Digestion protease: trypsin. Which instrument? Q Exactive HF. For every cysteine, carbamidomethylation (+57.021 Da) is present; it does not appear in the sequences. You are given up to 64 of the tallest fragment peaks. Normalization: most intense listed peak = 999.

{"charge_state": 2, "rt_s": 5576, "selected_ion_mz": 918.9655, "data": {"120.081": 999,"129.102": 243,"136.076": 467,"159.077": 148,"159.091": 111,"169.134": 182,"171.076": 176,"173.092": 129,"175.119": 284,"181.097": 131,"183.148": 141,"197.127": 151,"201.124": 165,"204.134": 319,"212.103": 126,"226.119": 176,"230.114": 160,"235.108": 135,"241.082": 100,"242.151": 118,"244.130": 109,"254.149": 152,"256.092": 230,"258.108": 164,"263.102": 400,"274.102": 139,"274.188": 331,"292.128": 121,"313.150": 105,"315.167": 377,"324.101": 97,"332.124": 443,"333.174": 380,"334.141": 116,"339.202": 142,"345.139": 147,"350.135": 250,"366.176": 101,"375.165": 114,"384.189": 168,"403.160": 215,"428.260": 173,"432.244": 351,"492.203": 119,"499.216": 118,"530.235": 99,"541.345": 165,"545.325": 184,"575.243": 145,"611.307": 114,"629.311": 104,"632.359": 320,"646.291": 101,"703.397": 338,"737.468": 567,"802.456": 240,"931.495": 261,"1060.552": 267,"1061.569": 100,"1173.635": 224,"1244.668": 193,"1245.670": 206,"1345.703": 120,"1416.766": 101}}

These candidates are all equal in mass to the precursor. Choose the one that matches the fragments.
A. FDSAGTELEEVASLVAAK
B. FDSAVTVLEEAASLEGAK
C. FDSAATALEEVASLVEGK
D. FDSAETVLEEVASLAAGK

The peptide is FDSAATALEEVASLVEGK (C). Compare the matched b and y ions: 3 for A, 3 for B, 16 for C and 4 for D.

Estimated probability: 0.99
Peak assignments: 120.08 = imm. F, 129.10 = y1-H2O, 159.08 = int. SA, 173.09 = int. AT, 201.12 = int. SL, 204.13 = y2, 212.10 = int. SAA-H2O, 226.12 = int. AAT-H2O, 230.11 = int. SAA, 235.11 = a2, 244.13 = int. AAT, 256.09 = int. DSA-H2O, 263.10 = b2, 274.10 = int. DSA, 315.17 = y3-H2O, 332.12 = b3-H2O, 333.17 = y3, 345.14 = int. DSAA, 350.14 = b3, 403.16 = b4-H2O, 432.24 = y4, 492.20 = b5, 545.33 = y5, 575.24 = b6-H2O, 632.36 = y6, 646.29 = b7-H2O, 703.40 = y7, 802.46 = y8, 931.50 = y9, 1060.55 = y10, 1173.64 = y11, 1244.67 = y12, 1245.67 = y12 isotope, 1345.70 = y13, 1416.77 = y14